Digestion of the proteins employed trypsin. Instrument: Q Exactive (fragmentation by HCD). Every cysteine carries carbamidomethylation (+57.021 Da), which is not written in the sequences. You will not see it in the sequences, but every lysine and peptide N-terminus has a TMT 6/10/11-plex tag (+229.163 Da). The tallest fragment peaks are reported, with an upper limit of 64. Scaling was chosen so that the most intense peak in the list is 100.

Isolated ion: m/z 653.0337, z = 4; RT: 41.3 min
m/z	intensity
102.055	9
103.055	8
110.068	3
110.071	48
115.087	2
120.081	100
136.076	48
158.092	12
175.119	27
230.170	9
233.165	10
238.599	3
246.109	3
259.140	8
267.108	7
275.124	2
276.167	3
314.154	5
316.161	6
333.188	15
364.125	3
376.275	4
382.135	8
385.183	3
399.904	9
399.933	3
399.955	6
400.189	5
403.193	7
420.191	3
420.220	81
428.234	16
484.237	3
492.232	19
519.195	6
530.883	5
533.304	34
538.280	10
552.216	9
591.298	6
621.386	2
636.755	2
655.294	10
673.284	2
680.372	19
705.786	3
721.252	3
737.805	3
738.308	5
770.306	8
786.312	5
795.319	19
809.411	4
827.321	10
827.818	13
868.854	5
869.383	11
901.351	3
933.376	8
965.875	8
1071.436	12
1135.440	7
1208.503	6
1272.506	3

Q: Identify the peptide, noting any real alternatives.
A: M[+15.9949]DYYDSDHHEDFEFISGTR
Match probability: 99%

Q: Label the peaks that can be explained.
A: {"102.055": "imm(E)", "110.071": "imm(H)", "120.081": "imm(F)", "136.076": "imm(Y)", "158.092": "y1-NH3", "175.119": "y1", "230.170": "intact tag", "246.109": "int SGT", "259.140": "y2-NH3", "267.108": "int HE", "275.124": "int HH", "276.167": "y2", "316.161": "y3-NH3", "333.188": "y3", "364.125": "int HED-H2O", "382.135": "int HED", "403.193": "y4-NH3", "420.220": "y4", "428.234": "b2-CH4SO", "492.232": "b2", "519.195": "int DHHE", "533.304": "y5", "591.298": "b3-CH4SO", "636.755": "b8^2+", "655.294": "b3", "680.372": "y6", "809.411": "y7", "827.321": "b11^2+", "827.818": "b11^2+ isotope", "869.383": "b5-CH4SO", "933.376": "b5", "1135.440": "b7", "1208.503": "b8-CH4SO", "1272.506": "b8"}

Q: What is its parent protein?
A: Bifunctional 3'-phosphoadenosine 5'-phosphosulfate synthase 1 (Papss1, A0A0G2K0L0), residues 572 to 590 (other genes whose proteins hold it: 1).

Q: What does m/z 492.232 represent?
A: You are looking at b2 at m/z 492.232, which corresponds to the first 2 residues (MD), charge 1+.

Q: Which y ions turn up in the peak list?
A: y1, y2, y3, y4, y5, y6 and y7.

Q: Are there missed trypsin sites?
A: No missed sites.